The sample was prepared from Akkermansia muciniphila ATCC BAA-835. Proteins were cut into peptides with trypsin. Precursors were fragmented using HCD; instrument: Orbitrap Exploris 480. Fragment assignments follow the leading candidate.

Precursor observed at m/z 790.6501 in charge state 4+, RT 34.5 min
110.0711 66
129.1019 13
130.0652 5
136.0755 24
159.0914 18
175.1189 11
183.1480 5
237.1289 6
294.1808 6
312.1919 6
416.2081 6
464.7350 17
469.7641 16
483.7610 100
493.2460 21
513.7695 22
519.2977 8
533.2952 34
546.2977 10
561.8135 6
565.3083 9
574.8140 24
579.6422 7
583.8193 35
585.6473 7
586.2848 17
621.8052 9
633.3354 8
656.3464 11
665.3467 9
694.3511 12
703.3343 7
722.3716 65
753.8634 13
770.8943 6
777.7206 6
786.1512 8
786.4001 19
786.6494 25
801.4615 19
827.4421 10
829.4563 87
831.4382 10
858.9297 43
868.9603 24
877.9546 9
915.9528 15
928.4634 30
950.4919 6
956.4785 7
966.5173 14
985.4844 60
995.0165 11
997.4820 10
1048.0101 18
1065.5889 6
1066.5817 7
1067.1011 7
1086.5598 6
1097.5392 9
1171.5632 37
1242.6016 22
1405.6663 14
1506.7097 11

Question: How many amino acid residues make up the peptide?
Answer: 26 residues in total.

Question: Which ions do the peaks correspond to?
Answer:
  483.7610 b8 2+
  829.4563 b7
  110.0711 Imm-H
  722.3716 b12 2+
  985.4844 y8
  858.9297 y14 2+
  1171.5632 y9
  583.8193 b10 2+
  533.2952 b9 2+
  928.4634 y7
  786.6494 precursor-NH3 4+ isotope
  574.8140 b10-H2O 2+
  868.9603 b15-H2O 2+
  136.0755 Imm-Y
  1242.6016 y10
  493.2460 y8 2+
  801.4615 a7
  786.4001 precursor-NH3 4+
  1048.0101 y17 2+
  159.0914 Imm-W
  586.2848 y9 2+
  464.7350 y7 2+
  915.9528 y15 2+
  966.5173 b8
  1405.6663 y11
  753.8634 y12 2+
  694.3511 y5
  1506.7097 y12
  656.3464 b11-H2O 2+
  995.0165 b17 2+
  175.1189 y1
  997.4820 y16 2+
  546.2977 b4
  827.4421 b14 2+
  621.8052 y10 2+
  1097.5392 y18 2+
  565.3083 y4
  665.3467 b11 2+
  633.3354 b5
  786.1512 precursor-H2O 4+
  703.3343 y11 2+
  585.6473 b15 3+
  416.2081 y6 2+
  950.4919 b16-H2O 2+
  777.7206 y19 3+
  294.1808 int PLT-H2O
  770.8943 b13 2+
  312.1919 int PLT
  1065.5889 b9

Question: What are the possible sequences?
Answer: LRFESPVHVTYNPLTYAWGPHEQYVR
Probability: 99%
Close rivals: nothing close